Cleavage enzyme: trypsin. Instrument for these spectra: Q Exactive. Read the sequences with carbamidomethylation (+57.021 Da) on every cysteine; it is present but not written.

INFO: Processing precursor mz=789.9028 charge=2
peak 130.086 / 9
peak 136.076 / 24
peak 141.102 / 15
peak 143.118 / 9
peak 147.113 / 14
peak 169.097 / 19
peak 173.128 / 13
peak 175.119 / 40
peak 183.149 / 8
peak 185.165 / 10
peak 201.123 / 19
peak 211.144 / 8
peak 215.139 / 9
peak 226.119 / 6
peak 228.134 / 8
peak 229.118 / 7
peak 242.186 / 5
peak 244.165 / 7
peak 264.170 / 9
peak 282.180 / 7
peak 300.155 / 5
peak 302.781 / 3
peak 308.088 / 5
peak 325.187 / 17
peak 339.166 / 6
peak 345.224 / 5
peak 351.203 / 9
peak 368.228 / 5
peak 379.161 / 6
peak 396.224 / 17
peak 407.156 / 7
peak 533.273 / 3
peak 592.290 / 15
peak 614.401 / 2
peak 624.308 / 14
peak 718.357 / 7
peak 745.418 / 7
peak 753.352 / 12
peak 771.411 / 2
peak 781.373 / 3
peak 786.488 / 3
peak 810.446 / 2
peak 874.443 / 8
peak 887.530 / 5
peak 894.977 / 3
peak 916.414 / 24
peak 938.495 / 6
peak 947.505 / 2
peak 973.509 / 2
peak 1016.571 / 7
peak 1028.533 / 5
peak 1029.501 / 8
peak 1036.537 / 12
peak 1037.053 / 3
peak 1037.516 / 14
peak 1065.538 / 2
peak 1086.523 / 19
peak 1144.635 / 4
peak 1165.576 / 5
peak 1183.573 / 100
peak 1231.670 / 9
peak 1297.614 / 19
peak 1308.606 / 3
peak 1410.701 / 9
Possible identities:
- APLNPGLYQ(+0.98)GAYSAR, 99%
Mods: deamidation on Q9 | Elemental formula: C71H107N19O22 | Share of listed intensity explained: 61% | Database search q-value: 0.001 | Measured neutral mass: 1577.791 Da
Matched peaks: [(136.076, "imm(Y)"), (141.102, "a2"), (169.097, "b2"), (175.119, "y1"), (183.149, "PL-CO internal"), (211.144, "PL internal"), (228.134, "LN internal"), (264.170, "b3-H2O"), (282.180, "b3"), (325.187, "PLN internal"), (368.228, "a4"), (379.161, "GAYS internal"), (396.224, "b4"), (533.273, "b6-NH3"), (592.290, "y11(2+)"), (624.308, "y6"), (753.352, "y7"), (916.414, "y8"), (1029.501, "y9"), (1065.538, "b11-H2O"), (1086.523, "y10"), (1183.573, "y11"), (1297.614, "y12"), (1410.701, "y13")]